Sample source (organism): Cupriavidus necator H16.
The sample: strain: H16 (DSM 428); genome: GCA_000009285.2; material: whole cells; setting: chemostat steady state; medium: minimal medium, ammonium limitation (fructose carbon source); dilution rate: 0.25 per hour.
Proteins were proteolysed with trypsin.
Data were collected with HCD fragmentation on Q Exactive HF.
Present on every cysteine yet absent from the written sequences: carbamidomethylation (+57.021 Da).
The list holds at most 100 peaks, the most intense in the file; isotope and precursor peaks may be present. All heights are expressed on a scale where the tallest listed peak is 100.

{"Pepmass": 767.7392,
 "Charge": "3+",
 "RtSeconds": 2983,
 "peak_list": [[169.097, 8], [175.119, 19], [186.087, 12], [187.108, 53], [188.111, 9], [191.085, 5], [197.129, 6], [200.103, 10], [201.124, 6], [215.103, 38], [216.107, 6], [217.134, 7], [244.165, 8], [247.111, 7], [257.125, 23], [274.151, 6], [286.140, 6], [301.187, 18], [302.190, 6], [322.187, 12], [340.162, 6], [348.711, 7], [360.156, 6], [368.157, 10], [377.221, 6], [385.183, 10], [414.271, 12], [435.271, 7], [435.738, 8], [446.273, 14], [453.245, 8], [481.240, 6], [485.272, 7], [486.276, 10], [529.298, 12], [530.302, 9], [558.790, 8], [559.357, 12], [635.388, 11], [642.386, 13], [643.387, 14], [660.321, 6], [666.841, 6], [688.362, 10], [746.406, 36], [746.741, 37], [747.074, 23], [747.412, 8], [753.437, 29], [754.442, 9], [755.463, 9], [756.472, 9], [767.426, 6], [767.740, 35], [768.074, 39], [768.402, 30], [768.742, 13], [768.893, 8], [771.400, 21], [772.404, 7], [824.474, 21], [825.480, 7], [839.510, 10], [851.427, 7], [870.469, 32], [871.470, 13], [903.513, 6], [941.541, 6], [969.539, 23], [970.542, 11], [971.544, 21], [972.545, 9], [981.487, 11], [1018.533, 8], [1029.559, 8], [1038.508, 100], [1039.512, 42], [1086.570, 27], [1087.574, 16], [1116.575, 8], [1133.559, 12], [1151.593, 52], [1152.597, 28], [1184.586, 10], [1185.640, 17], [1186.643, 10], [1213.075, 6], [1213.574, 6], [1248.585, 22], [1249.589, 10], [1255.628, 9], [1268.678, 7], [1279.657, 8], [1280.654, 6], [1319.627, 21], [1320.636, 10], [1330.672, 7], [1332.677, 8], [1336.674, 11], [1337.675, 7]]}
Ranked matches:
* LDRGSIEVVM[Oxidation]VDFAGHILASR (confident)
Mods: oxidation on M10; Molecular formula: C100H165N29O31S; Monoisotopic mass: 2300.1947 Da; Precursor mass error: +0.5 ppm; Explained intensity: 44%; Cleavages seen: 12 of 20; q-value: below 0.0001; Species: Cupriavidus necator; Residues whose order the peaks leave open: L1-E7, L18-S20
Annotated peaks: y1 at 175.12, y4 at 446.27, y5 at 559.36, y6(2+) at 348.71, y7 at 753.44, y7(2+) at 377.22, y8 at 824.47, y9 at 971.54, y9(2+) at 486.28, y10 at 1086.57, y11 at 1185.64, y12 at 1332.68, y12(2+) at 666.84, b7 at 771.40, b8 at 870.47, b8(2+) at 435.74, b9 at 969.54, b9(2+) at 485.27, b10 at 1116.58, b10(2+) at 558.79, b12 at 1330.67, y12-CH4SO at 1268.68, a2 at 201.12, a9 at 941.54, parent-CH4SO(3+) at 746.41, parent(3+) at 767.74, internal HILA at 435.27, parent-CH4SO(3+) M+1 at 746.74, parent-CH4SO(3+) M+2 at 747.07, parent-CH4SO(3+) M+3 at 747.41, y7 M+1 at 754.44, parent(3+) M+1 at 768.07, parent(3+) M+2 at 768.40, parent(3+) M+3 at 768.74, b7 M+1 at 772.40, y8 M+1 at 825.48, b8 M+1 at 871.47, b9 M+1 at 970.54, y9 M+1 at 972.55, y10 M+1 at 1087.57, y11 M+1 at 1186.64